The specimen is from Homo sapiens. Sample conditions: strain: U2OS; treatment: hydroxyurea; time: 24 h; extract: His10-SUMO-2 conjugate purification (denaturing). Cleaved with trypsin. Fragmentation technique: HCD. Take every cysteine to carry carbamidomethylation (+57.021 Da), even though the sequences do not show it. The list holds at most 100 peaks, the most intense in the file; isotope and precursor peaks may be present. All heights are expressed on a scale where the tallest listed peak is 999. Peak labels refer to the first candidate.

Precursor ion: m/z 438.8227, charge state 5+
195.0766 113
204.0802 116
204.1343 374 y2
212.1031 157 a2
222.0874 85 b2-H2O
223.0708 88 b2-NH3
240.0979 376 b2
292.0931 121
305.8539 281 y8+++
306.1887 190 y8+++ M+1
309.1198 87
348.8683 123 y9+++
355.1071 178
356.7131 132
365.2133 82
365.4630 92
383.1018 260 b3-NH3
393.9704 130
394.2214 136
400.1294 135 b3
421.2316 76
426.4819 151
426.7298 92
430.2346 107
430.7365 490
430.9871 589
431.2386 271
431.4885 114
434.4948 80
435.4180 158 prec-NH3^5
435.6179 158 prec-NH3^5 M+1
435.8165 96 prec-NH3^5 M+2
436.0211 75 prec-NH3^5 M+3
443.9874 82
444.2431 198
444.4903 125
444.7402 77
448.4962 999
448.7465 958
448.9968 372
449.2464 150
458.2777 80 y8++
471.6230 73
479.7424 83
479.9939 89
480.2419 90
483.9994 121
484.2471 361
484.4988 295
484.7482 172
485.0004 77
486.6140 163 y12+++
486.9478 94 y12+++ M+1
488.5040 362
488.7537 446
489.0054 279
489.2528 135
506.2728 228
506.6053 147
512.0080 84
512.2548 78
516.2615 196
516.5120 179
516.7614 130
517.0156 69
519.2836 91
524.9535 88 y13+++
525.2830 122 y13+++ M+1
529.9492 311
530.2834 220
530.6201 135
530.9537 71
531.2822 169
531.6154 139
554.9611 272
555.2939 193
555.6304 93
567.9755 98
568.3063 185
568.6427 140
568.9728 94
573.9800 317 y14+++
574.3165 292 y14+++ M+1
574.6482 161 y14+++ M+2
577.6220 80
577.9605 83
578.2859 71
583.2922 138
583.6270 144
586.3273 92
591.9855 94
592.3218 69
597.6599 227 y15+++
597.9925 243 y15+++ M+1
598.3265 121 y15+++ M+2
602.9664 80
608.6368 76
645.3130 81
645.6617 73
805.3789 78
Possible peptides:
  [-17.0265]-QQCAFDRKEEGRRKVDGK (probable, 90%)
Theoretical neutral mass: 2189.0760 Da | Protein match: Protein FAM76B (FAM76B, Q5HYJ3) | Position in protein: 108-125 | Taxon: Homo sapiens | Measured neutral mass: 2189.077 Da | Order not fixed by the main ion series: Q1-Q2, R7-E9, G11-D16, G17-K18